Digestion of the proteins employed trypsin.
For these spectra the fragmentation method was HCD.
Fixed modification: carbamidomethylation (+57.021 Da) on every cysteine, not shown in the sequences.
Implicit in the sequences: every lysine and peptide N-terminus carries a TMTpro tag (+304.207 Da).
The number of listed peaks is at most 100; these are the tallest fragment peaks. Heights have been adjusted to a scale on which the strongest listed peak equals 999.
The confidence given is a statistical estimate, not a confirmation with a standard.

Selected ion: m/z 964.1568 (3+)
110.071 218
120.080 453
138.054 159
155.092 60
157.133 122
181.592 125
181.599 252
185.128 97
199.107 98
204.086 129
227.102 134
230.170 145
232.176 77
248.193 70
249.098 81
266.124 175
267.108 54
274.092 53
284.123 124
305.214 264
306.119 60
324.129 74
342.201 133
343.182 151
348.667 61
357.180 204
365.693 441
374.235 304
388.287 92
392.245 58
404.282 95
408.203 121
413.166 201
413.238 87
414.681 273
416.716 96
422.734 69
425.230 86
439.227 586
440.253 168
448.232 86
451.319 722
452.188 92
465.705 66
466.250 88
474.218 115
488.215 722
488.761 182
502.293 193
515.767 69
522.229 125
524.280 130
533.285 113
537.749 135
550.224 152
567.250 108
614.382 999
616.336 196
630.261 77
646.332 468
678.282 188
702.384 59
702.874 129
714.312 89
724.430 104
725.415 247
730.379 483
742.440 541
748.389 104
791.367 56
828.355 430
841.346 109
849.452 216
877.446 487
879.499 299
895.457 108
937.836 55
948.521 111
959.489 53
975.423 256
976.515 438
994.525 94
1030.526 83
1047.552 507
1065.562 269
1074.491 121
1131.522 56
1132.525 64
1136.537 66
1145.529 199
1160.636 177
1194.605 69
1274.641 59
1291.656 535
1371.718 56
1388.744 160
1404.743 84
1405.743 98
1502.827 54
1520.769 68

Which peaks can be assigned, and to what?
614.382 (y2), 451.319 (y1), 742.440 (y3), 1291.656 (y8), 1047.552 (b7-98), 877.446 (b5-98), 730.379 (b4-98), 646.332 (y8(2+)), 120.080 (immonium F), 976.515 (b6-98), 828.355 (b4), 879.499 (y4), 1065.562 (y6), 305.214 (whole tag), 975.423 (b5), 725.415 (y3-17), 110.071 (immonium H), 413.166 (internal-PEGE), 1145.529 (b7), 616.336 (b3-98), 502.293 (b2-98), 678.282 (internal-PEGEHQ), 1160.636 (b8-98), 266.124 (internal-HQ), 440.253 (y4(2+)), 1388.744 (b10-98), 550.224 (internal-PEGEH), 227.102 (internal-PE), 342.201 (internal-ILD), 524.280 (y6-18(2+)), 702.874 (y9(2+)), 284.123 (internal-PEG), 157.133 (internal-AI-28), 1074.491 (b6), 533.285 (y6(2+)), 724.430 (y3-18), 1405.743 (y9 13C), 199.107 (internal-PE-28), 185.128 (internal-AI), 452.188 (internal-GEHQ), 714.312 (b3), 413.238 (internal-AILD), 1404.743 (y9), 249.098 (internal-EH-18), 324.129 (internal-GEH), 1194.605 (y7), 306.119 (internal-GEH-18), 1274.641 (y8-17), 267.108 (internal-EH)

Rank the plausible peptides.
S(ph)QNNFVAILDLPEGEHQYK
Confidence in the match: firm

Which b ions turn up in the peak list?
b3, b4, b5, b6 and b7.

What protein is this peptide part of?
5'-AMP-activated protein kinase subunit beta-1 (Prkab1, Q9R078), residues 108 to 126.

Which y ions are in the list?
y1, y2, y3, y4, y6, y7, y8 and y9.